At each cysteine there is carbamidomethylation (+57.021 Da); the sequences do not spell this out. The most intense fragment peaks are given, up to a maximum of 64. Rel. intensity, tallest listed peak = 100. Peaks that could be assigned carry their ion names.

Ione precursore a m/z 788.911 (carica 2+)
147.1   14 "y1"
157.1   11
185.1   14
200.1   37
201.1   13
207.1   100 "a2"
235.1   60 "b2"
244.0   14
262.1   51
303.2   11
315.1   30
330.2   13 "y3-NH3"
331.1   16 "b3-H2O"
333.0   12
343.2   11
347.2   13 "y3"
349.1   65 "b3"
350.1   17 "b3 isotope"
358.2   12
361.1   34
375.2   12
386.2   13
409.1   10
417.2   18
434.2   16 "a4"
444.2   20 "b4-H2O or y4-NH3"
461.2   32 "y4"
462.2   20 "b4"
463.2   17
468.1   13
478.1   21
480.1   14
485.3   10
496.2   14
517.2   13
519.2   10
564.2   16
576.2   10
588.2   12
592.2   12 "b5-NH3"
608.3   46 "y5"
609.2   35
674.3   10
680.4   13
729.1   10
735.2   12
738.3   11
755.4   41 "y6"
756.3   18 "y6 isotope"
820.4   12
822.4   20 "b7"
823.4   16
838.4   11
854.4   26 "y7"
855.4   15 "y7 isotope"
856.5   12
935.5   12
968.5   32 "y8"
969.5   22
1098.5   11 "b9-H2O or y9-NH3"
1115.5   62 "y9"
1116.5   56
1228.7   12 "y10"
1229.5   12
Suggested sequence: SFNIFNVFFNSIK, 99%
Mods: none
Calculated mass: 1575.8086 Da
Bonds covered: 10 of 12
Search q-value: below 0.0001
Protein match: Polysaccharide pyruvyl transferase domain-containing protein (Tery_4436, Q10WF1)
Precursor neutral mass: 1575.807 Da

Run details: The biological source of the sample is Trichodesmium erythraeum IMS101. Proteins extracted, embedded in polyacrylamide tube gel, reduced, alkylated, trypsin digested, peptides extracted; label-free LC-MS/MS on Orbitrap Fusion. Recorded for this sample: strain: IMS101. Digestion of the proteins employed trypsin. Acquisition instrument: Orbitrap Fusion. Fragment tolerance: 0.5 m/z.